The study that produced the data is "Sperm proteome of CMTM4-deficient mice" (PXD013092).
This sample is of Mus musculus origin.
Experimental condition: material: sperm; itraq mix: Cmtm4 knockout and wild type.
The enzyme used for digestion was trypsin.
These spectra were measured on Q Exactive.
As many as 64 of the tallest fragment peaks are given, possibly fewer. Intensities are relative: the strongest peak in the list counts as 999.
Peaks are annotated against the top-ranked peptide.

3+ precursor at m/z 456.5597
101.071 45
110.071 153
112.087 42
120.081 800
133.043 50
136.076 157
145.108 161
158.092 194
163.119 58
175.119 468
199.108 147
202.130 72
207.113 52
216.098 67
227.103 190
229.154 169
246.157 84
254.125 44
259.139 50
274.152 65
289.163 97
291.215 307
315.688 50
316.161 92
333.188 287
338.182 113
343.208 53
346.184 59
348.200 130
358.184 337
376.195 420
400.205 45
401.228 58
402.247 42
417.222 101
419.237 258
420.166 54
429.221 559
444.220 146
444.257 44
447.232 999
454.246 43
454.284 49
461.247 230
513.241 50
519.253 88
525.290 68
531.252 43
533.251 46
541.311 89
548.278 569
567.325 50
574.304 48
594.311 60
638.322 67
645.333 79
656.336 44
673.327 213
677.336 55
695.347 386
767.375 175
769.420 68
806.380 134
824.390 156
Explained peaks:
- y1 +R, 175.119
- y3 +GT, 333.188
- y4 +Q, 461.247
- y5 +S, 548.278
- y6 +F, 695.347
- y7 +E, 824.390
- b1 +(+144.10)-G, 202.130
- b2 +S, 289.163
- b3 +S, 376.195
- b4 +A, 447.232
- b6 +PE, 673.327
- y1-NH3, 158.092
- y2-NH3, 259.139
- y3-NH3, 316.161
- y4-NH3, 444.220
- y5-NH3, 531.252
- y6-H2O, 677.336
- y7-H2O, 806.380
- b3-H2O, 358.184
- b4-H2O, 429.221
- a3, 348.200
- a4, 419.237
- a6, 645.333
- int PE-CO, 199.108
- int SQ, 216.098
- int PE, 227.103
- immonium Q, 101.071
- immonium R-NH3, 112.087
- immonium F, 120.081
- tag ion, 145.108
Call: (+144.10)-GSSAPEFSQGTR, confident
Modifications: an iTRAQ 4-plex tag on the N-terminus; Elemental formula: C54[13C]3H90N17[15N]O21; Monoisotopic mass: 1366.6599 Da; Precursor mass error: -1.9 ppm; Protein match: EF-hand calcium-binding domain-containing protein 6 (Efcab6, Q6P1E8); Taxon: Mus musculus; Order not fixed by the main ion series: G10-T11